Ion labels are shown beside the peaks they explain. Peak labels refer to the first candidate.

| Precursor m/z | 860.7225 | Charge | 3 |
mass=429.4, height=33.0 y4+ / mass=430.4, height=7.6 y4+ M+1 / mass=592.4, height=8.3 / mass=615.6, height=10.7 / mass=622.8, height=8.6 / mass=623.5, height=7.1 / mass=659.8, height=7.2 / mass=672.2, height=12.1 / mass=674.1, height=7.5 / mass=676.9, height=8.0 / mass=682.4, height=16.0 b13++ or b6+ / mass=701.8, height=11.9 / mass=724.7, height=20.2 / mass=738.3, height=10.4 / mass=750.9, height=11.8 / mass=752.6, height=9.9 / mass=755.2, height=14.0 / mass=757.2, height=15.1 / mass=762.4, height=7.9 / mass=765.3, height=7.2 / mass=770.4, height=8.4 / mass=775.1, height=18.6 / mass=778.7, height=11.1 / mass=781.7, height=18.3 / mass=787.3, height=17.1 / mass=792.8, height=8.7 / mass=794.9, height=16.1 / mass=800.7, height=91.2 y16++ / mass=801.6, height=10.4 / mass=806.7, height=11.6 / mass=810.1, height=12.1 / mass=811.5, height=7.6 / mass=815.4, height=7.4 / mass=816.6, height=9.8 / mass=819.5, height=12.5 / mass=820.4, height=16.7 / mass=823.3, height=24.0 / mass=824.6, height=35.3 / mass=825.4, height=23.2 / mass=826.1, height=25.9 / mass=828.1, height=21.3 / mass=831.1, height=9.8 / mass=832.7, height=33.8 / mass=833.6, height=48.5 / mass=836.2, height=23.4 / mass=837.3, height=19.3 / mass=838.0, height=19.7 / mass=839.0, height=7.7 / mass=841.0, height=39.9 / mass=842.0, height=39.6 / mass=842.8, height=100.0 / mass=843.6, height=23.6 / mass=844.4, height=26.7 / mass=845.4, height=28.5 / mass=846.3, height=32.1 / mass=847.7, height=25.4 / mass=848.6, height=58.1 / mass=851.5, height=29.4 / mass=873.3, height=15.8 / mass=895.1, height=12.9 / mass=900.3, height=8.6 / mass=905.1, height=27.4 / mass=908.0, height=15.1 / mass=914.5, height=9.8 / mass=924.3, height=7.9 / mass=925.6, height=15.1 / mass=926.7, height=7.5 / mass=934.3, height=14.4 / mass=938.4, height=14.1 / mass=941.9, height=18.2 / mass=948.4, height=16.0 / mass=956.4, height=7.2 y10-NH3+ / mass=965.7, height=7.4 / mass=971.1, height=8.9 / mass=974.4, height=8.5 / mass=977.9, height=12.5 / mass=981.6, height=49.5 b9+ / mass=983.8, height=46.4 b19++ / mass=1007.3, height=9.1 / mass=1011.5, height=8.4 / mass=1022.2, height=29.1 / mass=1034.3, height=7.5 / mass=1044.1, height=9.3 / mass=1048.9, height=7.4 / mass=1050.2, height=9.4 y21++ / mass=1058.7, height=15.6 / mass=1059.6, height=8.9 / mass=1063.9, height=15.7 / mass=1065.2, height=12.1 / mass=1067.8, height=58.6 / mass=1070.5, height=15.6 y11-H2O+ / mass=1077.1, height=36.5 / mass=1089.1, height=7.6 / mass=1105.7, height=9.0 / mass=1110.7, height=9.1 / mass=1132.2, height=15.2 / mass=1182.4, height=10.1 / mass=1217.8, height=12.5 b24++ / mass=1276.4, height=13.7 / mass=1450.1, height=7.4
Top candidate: TDHQAENGQPDGIEDDGSVSVPANK (prob. 85%)
Chemical formula: C104H162N32O45; Monoisotopic mass: 2579.1372 Da; Share of listed intensity explained: 16%; Cleavages seen: 5 of 24; Protein: CBM20 domain-containing protein (SELMODRAFT_440606, D8RCY0); Protein positions: 363-387; Measured neutral mass: 2579.146 Da

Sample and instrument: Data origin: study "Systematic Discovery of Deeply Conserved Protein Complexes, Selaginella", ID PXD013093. Organism: Selaginella moellendorffii. The sample: run type: fraction series; material: green tissue; extract: native protein extract, size exclusion chromatography; fraction: SEC fraction 12. The sample was digested using trypsin. The peptides were measured on Orbitrap Fusion Lumos. Low-resolution MS/MS; allow 0.5 m/z on fragment masses.